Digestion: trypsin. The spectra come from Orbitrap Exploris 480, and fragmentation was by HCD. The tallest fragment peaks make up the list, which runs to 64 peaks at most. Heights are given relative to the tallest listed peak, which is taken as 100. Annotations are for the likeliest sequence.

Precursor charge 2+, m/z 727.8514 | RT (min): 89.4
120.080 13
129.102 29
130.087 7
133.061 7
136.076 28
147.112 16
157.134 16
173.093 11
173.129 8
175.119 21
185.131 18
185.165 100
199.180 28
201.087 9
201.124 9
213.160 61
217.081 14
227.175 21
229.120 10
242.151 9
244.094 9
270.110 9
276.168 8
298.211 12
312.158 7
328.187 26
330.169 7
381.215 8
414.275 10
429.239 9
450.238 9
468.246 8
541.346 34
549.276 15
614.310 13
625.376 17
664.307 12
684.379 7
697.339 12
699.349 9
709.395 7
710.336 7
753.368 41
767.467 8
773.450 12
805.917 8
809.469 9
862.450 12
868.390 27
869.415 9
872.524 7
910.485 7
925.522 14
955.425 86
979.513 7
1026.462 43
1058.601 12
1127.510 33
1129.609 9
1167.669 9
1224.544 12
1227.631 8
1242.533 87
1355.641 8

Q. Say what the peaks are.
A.
F immonium: 120.080
int(TA): 173.093
y1+: 175.119
a2+: 185.165
int(LD-CO): 201.124
b2+: 213.160
int(DT): 217.081
int(LD): 229.120
y2+: 276.168
b3+: 328.187
b4+: 429.239
y4+: 549.276
y6+: 753.368
y7+: 868.390
y8+: 955.425
y9+: 1026.462
y10+: 1127.510
y11-H2O+: 1224.544
y11+: 1242.533
y12+: 1355.641

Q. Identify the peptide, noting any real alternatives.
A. VLDTASDGFSWTR
Reliability: 0.99

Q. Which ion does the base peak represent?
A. Ion: a2+. m/z: 185.165. Corresponds to the first 2 residues (VL), charge 1+, minus CO.

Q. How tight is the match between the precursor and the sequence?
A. Theoretical m/z = 727.8492, thus error = +3.1 ppm.

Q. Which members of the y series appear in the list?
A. y1, y2, y4, y6, y7, y8, y9, y10, y11 and y12.

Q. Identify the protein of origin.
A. Replication restart protein PriA (priA, Q1MAY7, Rhizobium johnstonii), residues 147 to 159; the same sequence is also encoded elsewhere (other genes: 2).